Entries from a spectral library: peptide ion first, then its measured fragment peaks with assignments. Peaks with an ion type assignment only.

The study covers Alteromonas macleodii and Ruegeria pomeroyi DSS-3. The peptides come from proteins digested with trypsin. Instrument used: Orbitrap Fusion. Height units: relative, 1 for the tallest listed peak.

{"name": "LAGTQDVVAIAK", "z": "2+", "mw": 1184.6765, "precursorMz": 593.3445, "peak_list": {"157.133": [1.00, "a2"], "185.128": [0.77, "b2"], "201.123": [0.20, "y2-17"], "212.102": [0.19, "internal TQ-18"], "218.149": [0.63, "y2"], "230.113": [0.24, "internal TQ"], "242.149": [0.26, "b3"], "331.234": [0.25, "y3"], "385.208": [0.28, "internal DVVA"], "402.271": [0.52, "y4"], "492.280": [0.22, "y10-18^2"], "501.339": [0.41, "y5"], "600.406": [0.23, "y6"], "715.433": [0.59, "y7"], "843.491": [0.34, "y8"], "926.522": [0.28, "y9-18"], "1001.560": [0.55, "y10"], "1072.598": [0.22, "y11"]}}
Estimated probability: 99%

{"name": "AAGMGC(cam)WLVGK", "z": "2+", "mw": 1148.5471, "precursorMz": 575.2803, "peak_list": {"159.092": [0.22, "imm. W"], "161.074": [0.20, "internal GM-28"], "186.123": [0.14, "y2-18"], "187.108": [0.09, "y2-17"], "189.069": [0.14, "internal GM"], "200.103": [0.93, "b3"], "204.134": [1.00, "y2"], "218.059": [0.17, "internal GC(cam)"], "272.176": [0.06, "internal WL-28"], "300.172": [0.11, "internal WL"], "303.202": [0.62, "y3"], "313.129": [0.13, "b4-18"], "347.117": [0.12, "internal C(cam)W"], "349.100": [0.07, "internal MGC(cam)"], "404.138": [0.41, "internal GC(cam)W"], "416.287": [0.28, "y4"], "460.202": [0.11, "internal C(cam)WL"], "517.223": [0.29, "internal GC(cam)WL"], "602.368": [0.23, "y5"], "762.398": [0.14, "y6"], "819.418": [0.96, "y7"], "950.456": [0.11, "y8"], "1007.479": [0.40, "y9"]}}
Estimated probability: 99%